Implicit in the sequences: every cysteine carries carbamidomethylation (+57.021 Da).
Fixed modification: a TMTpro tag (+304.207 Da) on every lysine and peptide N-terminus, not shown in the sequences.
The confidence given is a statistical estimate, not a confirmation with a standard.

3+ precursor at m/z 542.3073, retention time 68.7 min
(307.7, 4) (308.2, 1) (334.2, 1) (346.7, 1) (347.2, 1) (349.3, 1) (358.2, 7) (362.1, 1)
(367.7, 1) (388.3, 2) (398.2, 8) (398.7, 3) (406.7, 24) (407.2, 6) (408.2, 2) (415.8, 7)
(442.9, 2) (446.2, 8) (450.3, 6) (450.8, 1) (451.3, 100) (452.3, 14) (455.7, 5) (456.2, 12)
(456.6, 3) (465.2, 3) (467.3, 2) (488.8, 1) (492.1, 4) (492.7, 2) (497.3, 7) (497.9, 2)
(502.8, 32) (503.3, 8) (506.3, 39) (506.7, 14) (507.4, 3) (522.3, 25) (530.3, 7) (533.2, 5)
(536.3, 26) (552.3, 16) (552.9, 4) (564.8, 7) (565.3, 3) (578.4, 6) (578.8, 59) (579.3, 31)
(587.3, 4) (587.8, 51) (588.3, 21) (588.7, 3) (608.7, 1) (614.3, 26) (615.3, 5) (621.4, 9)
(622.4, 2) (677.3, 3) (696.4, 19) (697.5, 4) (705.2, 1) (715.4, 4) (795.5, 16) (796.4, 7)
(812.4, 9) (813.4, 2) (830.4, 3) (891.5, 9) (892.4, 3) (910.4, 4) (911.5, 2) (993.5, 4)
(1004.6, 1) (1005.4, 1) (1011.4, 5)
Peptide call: DLYVDTYK
P(correct): 0.99
Not ruled out: none found
Modifications: only the fixed ones; Calculated monoisotopic mass: 1623.9005 Da; Precursor error: -0.3 ppm; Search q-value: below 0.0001
Peaks accounted for:
398.2 → b4++
406.7 → y4-H2O++
415.8 → y4++
451.3 → y1
452.3 → y1 iso1
455.7 → b5++
465.2 → y5++
506.3 → b6++
533.2 → b2
536.3 → precursor-H2O+++
578.8 → b7-H2O++
587.8 → b7++
614.3 → y2
615.3 → y2 iso1
696.4 → b3
697.5 → b3 iso1
715.4 → y3
795.5 → b4
796.4 → b4 iso1
812.4 → y4-H2O
813.4 → y4-H2O iso1
830.4 → y4
910.4 → b5
911.5 → b5 iso1
993.5 → b6-H2O
1011.4 → b6

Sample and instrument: The sample under study is from Streptomyces formicae. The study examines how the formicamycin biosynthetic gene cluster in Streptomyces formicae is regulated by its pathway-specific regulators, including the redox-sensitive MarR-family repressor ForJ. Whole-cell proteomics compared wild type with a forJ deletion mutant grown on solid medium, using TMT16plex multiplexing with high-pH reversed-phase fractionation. Sample conditions: material: whole-cell biomass; medium: SFM agar; time: 5 days growth. enzyme=trypsin. Instrument = Orbitrap Eclipse; fragmentation = CID. Expect fragment mass errors of up to 0.5 m/z.